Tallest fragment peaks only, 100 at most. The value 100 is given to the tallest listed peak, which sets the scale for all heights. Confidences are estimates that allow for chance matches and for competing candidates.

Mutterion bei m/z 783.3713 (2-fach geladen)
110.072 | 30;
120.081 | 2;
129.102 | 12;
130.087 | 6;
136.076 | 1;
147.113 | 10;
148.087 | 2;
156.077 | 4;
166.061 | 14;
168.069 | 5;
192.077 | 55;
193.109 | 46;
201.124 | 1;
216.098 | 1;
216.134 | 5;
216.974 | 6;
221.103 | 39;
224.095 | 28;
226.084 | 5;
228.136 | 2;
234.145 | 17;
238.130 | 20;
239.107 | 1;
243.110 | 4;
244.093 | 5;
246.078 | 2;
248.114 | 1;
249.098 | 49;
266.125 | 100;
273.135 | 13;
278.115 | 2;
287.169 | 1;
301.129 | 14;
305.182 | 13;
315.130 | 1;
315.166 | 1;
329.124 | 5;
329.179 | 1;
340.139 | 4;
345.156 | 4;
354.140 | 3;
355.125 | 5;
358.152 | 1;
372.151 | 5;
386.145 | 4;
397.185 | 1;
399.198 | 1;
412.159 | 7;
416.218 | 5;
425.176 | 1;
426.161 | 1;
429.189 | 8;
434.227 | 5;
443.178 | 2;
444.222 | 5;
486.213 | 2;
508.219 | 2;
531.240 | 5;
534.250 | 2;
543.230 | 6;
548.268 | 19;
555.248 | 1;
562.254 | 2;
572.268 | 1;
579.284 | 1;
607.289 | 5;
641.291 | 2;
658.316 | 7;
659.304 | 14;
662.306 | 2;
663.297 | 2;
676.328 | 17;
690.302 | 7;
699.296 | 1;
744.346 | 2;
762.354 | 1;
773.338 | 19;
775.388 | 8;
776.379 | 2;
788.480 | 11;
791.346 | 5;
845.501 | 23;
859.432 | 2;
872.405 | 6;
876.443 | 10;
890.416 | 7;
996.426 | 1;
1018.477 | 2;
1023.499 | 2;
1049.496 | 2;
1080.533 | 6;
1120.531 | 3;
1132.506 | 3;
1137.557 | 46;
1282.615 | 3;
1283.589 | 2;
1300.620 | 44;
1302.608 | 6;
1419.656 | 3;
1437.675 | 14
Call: [+57.0215]-AHYGGFTVQNEASK
Estimated confidence: low, 45%
Lower-ranked matches: AH[+57.0215]YGGFTVQNEASK - very low, 35%
Same sequence; the site is what is uncertain.
From protein: Fibrinogen beta chain (Fgb, Q8K0E8)
Residues: 344-357
Taxon: Mus musculus
Peaks accounted for, assuming the first: 110.072 -> imm. H | 120.081 -> imm. F | 129.102 -> y1-H2O | 130.087 -> y1-NH3 | 136.076 -> imm. Y | 147.113 -> y1 | 201.124 -> TV internal | 216.098 -> NE-CO internal | 216.134 -> y2-H2O | 226.084 -> NE-H2O internal | 228.136 -> VQ internal | 234.145 -> y2 | 238.130 -> a2 | 243.110 -> QN internal | 244.093 -> NE internal | 248.114 -> b2-H2O | 266.125 -> b2 | 273.135 -> HY-CO internal | 278.115 -> YGG internal | 287.169 -> y3-H2O | 301.129 -> HY internal | 305.182 -> y3 | 315.130 -> NEA internal | 329.179 -> TVQ internal | 354.140 -> QNE-H2O internal | 358.152 -> HYG internal | 372.151 -> QNE internal | 416.218 -> y4-H2O | 429.189 -> b3 | 434.227 -> y4 | 486.213 -> b4 | 531.240 -> y5-NH3 | 543.230 -> b5 | 548.268 -> y5 | 658.316 -> y6-H2O | 659.304 -> y6-NH3 | 662.306 -> a6 | 676.328 -> y6 | 690.302 -> b6 | 773.338 -> b7-H2O | 775.388 -> y7 | 791.346 -> b7 | 872.405 -> b8-H2O | 876.443 -> y8 | 890.416 -> b8 | 1018.477 -> b9 | 1080.533 -> y10 | 1120.531 -> y11-NH3 | 1132.506 -> b10 | 1137.557 -> y11 | 1282.615 -> y12-H2O | 1283.589 -> y12-NH3 | 1300.620 -> y12 | 1437.675 -> y13

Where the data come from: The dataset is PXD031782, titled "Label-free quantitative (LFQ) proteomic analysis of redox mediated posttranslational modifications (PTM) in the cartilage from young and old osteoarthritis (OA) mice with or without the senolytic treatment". Taxonomy: Mus musculus. Conditions of this sample: strain: C57BL/6; material: knee joint cartilage; health: osteoarthritis (anterior cruciate ligament transection). The digest was prepared with trypsin. The mass spectrometer used for acquisition was Q Exactive HF.